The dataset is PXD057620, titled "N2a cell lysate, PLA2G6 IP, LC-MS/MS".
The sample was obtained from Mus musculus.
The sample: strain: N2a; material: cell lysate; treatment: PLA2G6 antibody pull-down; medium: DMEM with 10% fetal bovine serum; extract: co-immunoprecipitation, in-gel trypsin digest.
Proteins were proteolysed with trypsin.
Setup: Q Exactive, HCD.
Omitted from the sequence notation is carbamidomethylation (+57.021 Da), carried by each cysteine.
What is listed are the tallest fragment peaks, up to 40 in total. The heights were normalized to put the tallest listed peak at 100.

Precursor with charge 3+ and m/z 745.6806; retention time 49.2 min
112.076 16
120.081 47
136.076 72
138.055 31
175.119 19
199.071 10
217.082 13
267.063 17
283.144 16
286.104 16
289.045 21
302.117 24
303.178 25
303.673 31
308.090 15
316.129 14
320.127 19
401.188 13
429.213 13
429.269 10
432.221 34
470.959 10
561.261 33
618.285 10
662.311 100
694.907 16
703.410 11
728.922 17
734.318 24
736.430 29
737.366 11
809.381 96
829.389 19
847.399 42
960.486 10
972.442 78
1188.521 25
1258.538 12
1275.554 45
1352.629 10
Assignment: AM(+15.99)TVWELISSEYFTEEQR
Posterior probability: 99%
Molecular formula: C99H147N23O34S
Mass error: -0.1 ppm
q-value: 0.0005
Source protein: Plectin (Plec, Q9QXS1)
Location: 3394-3411
Organism: Mus musculus
Stretches of unproven order: A1-T3, V4-E6, S10-E11
Assignments: {"y(5)": 662.311, "y(6)": 809.381, "y(7)": 972.442, "imm. Y": 136.076, "imm. F": 120.081, "y(10)": 1275.554, "b(7)": 847.399, "y(3)": 432.221, "y(4)": 561.261, "y(2)": 303.178, "y(9)": 1188.521, "b(3)-H2O": 302.117, "b(6)": 734.318, "b(3)": 320.127, "y(1)": 175.119, "b(7)-H2O": 829.389, "int. WE": 316.129, "int. SE": 217.082, "int. WEL": 429.213, "b(4)-H2O": 401.188, "b(8)": 960.486, "int. SE-H2O": 199.071}